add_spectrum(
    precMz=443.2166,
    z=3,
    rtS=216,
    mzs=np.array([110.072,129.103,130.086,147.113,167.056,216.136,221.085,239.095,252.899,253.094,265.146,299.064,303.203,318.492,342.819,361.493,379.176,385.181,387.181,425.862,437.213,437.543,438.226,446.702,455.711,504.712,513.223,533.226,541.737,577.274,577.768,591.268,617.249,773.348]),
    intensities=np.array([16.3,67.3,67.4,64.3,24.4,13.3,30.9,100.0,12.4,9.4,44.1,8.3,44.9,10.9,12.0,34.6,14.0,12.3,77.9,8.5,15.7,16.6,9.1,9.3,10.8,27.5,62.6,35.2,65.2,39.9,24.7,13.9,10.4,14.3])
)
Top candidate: RRTDEDHDGVK [very strong, 99%]
PTMs: none | Error: +0.2 ppm | Share of listed intensity explained: 68% | Bond coverage: 6 of 10 | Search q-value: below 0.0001 | Measured neutral mass: 1326.628 Da
Marked peaks: 110.072 [immonium H] | 129.103 [y1-H2O] | 130.086 [y1-NH3] | 147.113 [y1] | 253.094 [internal DH] | 265.146 [b4(2+)] | 303.203 [y3] | 387.181 [b6(2+)] | 437.213 [parent-H2O(3+)] | 437.543 [parent-NH3(3+)] | 446.702 [b7-H2O(2+)] | 455.711 [b7(2+)] | 504.712 [b8-NH3(2+)] | 513.223 [b8(2+)] | 533.226 [b9-NH3(2+)] | 541.737 [b9(2+)] | 577.274 [y10-H2O(2+)] | 591.268 [b10(2+)] | 773.348 [b6]

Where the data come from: The sample was obtained from Frankia alni ACN14a. The sample: strain: ACN14a. The sample was digested using trypsin. Instrument used: Q Exactive.